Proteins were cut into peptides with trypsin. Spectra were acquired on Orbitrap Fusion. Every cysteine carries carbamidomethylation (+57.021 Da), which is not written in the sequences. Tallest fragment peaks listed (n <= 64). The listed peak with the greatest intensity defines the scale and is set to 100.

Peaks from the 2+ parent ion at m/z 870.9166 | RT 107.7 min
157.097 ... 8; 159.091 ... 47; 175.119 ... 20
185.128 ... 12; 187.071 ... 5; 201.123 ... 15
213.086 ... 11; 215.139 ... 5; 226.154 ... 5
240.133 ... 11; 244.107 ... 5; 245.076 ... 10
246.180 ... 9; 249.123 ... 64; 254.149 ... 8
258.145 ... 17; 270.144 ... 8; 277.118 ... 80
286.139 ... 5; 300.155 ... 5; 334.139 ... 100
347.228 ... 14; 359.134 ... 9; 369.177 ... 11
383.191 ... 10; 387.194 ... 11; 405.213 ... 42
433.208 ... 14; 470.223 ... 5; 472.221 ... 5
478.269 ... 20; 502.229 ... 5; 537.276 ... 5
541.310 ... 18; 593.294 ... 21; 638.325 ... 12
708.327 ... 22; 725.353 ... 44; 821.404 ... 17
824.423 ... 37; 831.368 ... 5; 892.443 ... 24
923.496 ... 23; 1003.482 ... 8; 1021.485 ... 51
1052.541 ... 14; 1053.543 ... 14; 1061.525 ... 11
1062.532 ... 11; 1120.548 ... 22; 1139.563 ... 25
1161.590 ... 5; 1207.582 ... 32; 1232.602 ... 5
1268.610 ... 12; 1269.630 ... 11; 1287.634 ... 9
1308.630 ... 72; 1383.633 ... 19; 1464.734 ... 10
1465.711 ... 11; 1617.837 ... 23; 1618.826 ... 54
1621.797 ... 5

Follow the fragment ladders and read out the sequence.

For the precursor at m/z 870.9166 in charge state 2+, the neutral mass is 1739.819 Da.

y series, C-terminal end first, starting from the mass of water plus a proton (19.018):
y2 246.180: +227.162 = a gap that may be K + V (this step gives no order)
y3 347.228: +101.048 = T
y4 478.269: +131.041 = M
y5 593.294: +115.025 = D
y6 708.327: +115.033 = D
y7 821.404: +113.077 = L/I
y8 892.443: +71.039 = A
y9 1021.485: +129.042 = E
y10 1120.548: +99.063 = V
y11 1207.582: +87.034 = S
y12 1308.630: +101.048 = T
y 1464.734: +156.104 = a gap that may be R, or G + V (this step gives no order)
Delta (MH+ - last y): 276.09 = a gap that may be E + F, or E + M(+15.99) (this step gives no order)

Start at 1.007 (a proton) and follow the b series from the N-terminus:
b2 277.118: +276.111 = a gap that may be E + F (this step gives no order)
b3 334.139: +57.021 = G
b4 433.208: +99.069 = V

What the steps support is {276.111}GVTSVEALDDMT{227.162}; they leave the rest open. Leu and Ile weigh the same, so both are written L.

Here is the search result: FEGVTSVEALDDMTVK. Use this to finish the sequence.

FE accounts for the 276.111 gap (calc. 276.111).
VK accounts for the 227.162 gap (calc. 227.163).
Peptide mass: 1739.829 Da (calculated).

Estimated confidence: near certain, 99%
Labelled peaks:
m/z 334.139: b3
m/z 277.118: b2
m/z 1308.630: y12
m/z 249.123: a2
m/z 1021.485: y9
m/z 405.213: a4
m/z 1207.582: y11
m/z 892.443: y8
m/z 1120.548: y10
m/z 708.327: y6
m/z 593.294: y5
m/z 478.269: y4
m/z 821.404: y7
m/z 258.145: internal-GVT
m/z 201.123: internal-VT
m/z 433.208: b4
m/z 347.228: y3
m/z 185.128: internal-AL
m/z 240.133: internal-GVT-H2O
m/z 1464.734: y14
m/z 246.180: y2
m/z 1003.482: y9-H2O
m/z 157.097: internal-GV
m/z 286.139: internal-EGV
m/z 187.071: internal-EG
m/z 300.155: internal-VEA